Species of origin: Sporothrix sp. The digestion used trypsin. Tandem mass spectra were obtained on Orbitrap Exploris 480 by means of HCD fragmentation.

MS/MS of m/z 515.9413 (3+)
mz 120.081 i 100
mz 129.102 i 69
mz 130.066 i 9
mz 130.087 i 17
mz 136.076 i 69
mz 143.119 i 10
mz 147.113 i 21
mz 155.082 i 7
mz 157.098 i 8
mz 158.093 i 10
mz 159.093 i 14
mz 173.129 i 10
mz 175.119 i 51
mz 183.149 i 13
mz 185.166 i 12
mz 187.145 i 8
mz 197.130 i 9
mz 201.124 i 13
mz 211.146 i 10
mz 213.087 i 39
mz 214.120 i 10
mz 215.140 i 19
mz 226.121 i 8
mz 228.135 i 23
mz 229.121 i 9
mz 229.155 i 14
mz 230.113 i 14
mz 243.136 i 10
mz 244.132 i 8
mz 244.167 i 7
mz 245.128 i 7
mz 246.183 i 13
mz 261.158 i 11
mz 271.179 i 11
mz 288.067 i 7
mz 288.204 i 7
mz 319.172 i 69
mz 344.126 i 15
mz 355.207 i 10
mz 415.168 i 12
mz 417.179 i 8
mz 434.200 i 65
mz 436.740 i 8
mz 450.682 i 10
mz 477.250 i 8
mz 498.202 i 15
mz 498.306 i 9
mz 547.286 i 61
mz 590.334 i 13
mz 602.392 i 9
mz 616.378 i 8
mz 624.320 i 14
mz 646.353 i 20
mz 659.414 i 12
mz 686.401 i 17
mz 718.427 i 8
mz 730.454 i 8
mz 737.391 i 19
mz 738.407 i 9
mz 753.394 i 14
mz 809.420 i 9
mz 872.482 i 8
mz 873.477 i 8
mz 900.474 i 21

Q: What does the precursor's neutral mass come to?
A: The value is 1544.802 Da, the product of (m/z − 1.00728) and 3.

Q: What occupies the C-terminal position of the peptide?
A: Arginine, R.

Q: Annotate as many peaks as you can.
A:
y1 175.119
y3 319.172
y4 434.200
y5 547.286
y6 646.353
y7 809.420
b2 245.128
b5 624.320
b6 737.391
b7 900.474
y1-NH3 158.093
y4-NH3 417.179
internal-PL-CO 183.149
internal-PL 211.146
internal-EL-CO 215.140
internal-EL 243.136
internal-PLHEL 590.334
internal-PLHELY 753.394
immonium F 120.081
immonium Y 136.076

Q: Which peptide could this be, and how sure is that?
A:
1. FPLHELYVIDGSR (almost certain)

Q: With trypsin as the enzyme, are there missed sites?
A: The peptide contains none.